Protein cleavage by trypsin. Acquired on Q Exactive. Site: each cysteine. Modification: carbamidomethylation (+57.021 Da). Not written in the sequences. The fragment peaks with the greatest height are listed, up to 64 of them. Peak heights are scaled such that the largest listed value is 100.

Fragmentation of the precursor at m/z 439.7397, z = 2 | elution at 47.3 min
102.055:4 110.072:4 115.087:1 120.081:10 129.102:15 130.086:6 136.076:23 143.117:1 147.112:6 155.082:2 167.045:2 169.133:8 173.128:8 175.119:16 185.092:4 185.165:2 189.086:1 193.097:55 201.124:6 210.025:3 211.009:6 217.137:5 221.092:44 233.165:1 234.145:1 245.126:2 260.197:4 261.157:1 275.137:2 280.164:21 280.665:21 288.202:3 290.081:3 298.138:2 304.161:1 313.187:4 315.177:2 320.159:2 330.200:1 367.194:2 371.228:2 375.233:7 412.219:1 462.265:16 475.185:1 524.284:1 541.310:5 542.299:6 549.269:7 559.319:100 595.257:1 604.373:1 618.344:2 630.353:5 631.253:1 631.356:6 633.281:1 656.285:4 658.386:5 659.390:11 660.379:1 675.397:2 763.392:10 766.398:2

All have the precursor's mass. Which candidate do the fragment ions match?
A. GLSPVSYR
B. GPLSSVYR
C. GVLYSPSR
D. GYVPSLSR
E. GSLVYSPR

GYVPSLSR, candidate D. Compare the matched b and y ions: 2 for A, 3 for B, 1 for C, 8 for D and 1 for E.

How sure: confident
Marked peaks: 559.319 (y5+), 193.097 (a2+), 221.092 (b2+), 136.076 (imm Y), 280.164 (y5++), 175.119 (y1+), 462.265 (y4+), 173.128 (SL-CO internal), 375.233 (y3+), 542.299 (y5-NH3+), 201.124 (SL internal), 541.310 (y5-H2O+), 658.386 (y6+), 185.092 (PS internal), 245.126 (y2-NH3+), 320.159 (b3+)